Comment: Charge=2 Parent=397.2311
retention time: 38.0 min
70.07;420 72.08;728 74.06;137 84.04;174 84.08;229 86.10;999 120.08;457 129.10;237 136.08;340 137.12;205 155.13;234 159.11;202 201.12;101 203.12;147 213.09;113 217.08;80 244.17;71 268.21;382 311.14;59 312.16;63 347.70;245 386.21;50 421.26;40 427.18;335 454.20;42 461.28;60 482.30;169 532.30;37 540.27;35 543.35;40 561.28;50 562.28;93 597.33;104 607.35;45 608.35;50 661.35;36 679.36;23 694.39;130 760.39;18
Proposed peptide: VDPDVLK(+8.01)
How sure: 0.65
Next best: VPDDVLK(+8.01) 0.30
Observed mass: 792.448 Da
Identified fragments for the first candidate: 70.07: imm. P, 72.08: imm. V, 86.10: imm. L/I, 137.12: y1-H2O, 155.13: y1, 213.09: DP internal, 268.21: y2, 312.16: b3, 347.70: y6²⁺, 427.18: b4, 694.39: y6

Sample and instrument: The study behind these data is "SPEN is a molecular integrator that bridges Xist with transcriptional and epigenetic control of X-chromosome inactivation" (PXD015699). The sample was prepared from Mus musculus. Sample conditions: material: nuclear extract; extract: GFP-trap immunoprecipitate. The enzyme used for digestion was trypsin. The measurements used Q Exactive HF-X as the mass spectrometer and HCD for fragmentation.